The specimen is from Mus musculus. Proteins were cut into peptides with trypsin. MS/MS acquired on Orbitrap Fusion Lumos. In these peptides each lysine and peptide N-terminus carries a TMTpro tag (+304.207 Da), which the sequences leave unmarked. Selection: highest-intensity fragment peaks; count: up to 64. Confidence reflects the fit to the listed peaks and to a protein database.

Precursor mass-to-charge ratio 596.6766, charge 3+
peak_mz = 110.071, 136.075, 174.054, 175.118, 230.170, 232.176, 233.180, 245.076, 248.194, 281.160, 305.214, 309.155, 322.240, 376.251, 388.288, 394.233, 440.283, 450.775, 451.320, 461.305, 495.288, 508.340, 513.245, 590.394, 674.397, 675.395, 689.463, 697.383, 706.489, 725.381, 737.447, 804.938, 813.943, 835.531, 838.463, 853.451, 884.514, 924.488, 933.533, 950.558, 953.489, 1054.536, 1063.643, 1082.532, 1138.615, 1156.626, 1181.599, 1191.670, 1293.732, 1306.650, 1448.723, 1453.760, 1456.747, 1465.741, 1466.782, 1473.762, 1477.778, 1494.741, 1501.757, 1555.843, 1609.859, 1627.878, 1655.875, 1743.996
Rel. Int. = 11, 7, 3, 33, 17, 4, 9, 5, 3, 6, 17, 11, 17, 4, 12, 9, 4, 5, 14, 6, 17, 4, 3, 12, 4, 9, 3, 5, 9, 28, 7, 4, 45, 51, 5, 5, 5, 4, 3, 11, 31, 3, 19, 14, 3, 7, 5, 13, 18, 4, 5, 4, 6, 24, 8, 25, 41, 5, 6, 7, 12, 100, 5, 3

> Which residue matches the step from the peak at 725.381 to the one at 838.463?
Gap of 113.082 observed, consistent with residue mass 113.084 for leucine or isoleucine (L/I).

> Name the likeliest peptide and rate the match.
W(+3.99)TELDEVKR
Estimated confidence: 90%
Runners-up: n/a

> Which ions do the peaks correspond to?
835.531 -> y4, 175.118 -> y1, 953.489 -> b5, 725.381 -> b3, 1063.643 -> y6, 1293.732 -> y8, 305.214 -> cleaved tag, 495.288 -> b1, 1082.532 -> b6, 590.394 -> y2-NH3, 950.558 -> y5, 706.489 -> y3, 1181.599 -> b7, 697.383 -> a3, 838.463 -> b4, 689.463 -> y3-NH3, 933.533 -> y5-NH3, 1054.536 -> a6